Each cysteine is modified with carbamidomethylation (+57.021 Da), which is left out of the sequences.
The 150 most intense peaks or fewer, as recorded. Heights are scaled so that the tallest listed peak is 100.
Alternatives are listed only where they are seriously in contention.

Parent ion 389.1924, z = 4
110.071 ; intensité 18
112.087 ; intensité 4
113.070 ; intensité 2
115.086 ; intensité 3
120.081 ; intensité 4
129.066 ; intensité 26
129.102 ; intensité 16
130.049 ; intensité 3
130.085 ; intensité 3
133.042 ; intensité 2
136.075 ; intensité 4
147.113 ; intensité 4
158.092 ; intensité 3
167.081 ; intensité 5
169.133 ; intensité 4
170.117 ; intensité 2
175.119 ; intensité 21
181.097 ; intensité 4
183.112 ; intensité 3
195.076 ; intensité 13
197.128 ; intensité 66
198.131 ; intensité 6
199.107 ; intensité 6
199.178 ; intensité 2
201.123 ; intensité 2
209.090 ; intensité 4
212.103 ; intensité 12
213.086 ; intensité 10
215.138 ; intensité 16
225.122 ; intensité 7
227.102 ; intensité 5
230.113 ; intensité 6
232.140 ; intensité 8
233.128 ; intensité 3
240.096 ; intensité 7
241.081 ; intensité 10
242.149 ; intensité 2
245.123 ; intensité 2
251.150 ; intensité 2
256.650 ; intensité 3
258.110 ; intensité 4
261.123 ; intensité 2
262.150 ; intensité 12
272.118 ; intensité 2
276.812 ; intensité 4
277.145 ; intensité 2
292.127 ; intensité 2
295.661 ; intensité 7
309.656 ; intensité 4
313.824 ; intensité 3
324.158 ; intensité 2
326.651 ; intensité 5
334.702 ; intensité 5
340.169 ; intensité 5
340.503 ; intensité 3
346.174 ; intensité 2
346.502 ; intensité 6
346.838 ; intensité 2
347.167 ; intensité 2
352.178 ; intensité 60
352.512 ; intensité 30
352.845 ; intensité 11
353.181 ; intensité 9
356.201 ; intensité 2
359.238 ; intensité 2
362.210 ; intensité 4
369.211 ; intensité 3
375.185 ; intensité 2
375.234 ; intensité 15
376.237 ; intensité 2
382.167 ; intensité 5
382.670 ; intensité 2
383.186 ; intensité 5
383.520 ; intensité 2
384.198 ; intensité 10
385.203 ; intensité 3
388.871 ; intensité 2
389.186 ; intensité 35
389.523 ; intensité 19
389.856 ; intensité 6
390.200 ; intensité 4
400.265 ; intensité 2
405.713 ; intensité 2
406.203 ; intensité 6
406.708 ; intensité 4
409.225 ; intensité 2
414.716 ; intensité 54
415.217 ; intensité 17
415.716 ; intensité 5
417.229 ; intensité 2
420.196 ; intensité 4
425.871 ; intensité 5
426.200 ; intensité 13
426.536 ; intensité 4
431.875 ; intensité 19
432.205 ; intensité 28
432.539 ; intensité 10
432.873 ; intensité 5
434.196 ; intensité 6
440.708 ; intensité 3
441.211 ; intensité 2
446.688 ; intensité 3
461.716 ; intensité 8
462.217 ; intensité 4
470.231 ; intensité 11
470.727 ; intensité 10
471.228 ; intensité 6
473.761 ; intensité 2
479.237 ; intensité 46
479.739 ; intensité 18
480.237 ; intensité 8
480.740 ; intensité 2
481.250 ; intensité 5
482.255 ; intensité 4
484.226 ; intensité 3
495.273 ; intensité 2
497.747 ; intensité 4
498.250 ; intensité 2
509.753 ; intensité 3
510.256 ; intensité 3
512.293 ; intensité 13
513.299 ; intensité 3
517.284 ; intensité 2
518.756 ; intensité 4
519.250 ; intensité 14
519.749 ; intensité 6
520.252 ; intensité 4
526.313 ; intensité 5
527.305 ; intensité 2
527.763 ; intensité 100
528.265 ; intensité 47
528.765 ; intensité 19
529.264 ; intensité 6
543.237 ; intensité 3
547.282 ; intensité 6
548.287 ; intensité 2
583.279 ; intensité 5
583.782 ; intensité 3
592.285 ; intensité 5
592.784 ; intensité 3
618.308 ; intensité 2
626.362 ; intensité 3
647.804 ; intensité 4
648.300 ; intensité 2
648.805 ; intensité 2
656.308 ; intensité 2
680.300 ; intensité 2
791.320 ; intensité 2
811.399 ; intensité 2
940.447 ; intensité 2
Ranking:
1. EIQEPECRHLSR (confidence 0.99)
Modifications: only the fixed ones
Theoretical neutral mass: 1552.7416 Da
Error: -0.7 ppm
Share of listed intensity explained: 56%
Neutral mass: 1552.740 Da
Peak annotations: imm(H) = 110.07 | imm(R-NH3) = 112.09 | imm(C(cam)) = 133.04 | y1-NH3 = 158.09 | y1 = 175.12 | int. LS-H2O = 183.11 | int. EP-CO = 199.11 | int. LS = 201.12 | int. EP-H2O = 209.09 | a2 = 215.14 | b2-H2O = 225.12 | int. EP = 227.10 | int. QE-CO = 230.11 | int. QE-H2O = 240.10 | int. IQ = 242.15 | y2-NH3 = 245.12 | int. HL = 251.15 | y4++ = 256.65 | int. QE = 258.11 | y2 = 262.15 | y6+++ = 276.81 | y6+++ isotope = 277.15 | y5++ = 334.70 | y8+++ = 352.18 | y8+++ isotope = 352.51 | y8+++ 2nd isotope = 352.85 | y8+++ 3rd isotope = 353.18 | y3 = 375.23 | y3 isotope = 376.24 | y6-H2O++ = 405.71 | y6-NH3++ = 406.20 | y6-NH3++ isotope = 406.71 | y6++ = 414.72 | y6++ isotope = 415.22 | y6++ 2nd isotope = 415.72 | y7-H2O++ = 470.23 | y7++ = 479.24 | y7++ isotope = 479.74 | y7++ 2nd isotope = 480.24 | y7++ 3rd isotope = 480.74 | y4 = 512.29 | y4 isotope = 513.30 | y8-H2O++ = 518.76 | y8-NH3++ = 519.25 | y8-NH3++ isotope = 519.75 | y8-NH3++ 2nd isotope = 520.25 | y8++ = 527.76 | y8++ isotope = 528.27 | y8++ 2nd isotope = 528.77 | y8++ 3rd isotope = 529.26 | int. PECR = 543.24 | y9-H2O++ = 583.28 | y9-H2O++ isotope = 583.78 | y9++ = 592.29 | y9++ isotope = 592.78 | y10-NH3++ = 647.80 | y10-NH3++ isotope = 648.30 | y10-NH3++ 2nd isotope = 648.81 | y10++ = 656.31 | y6-NH3 = 811.40 | y7-NH3 = 940.45

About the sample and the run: Experimental condition: run type: standard. Fragmentation was carried out by HCD. These are synthetic peptides, not a digest.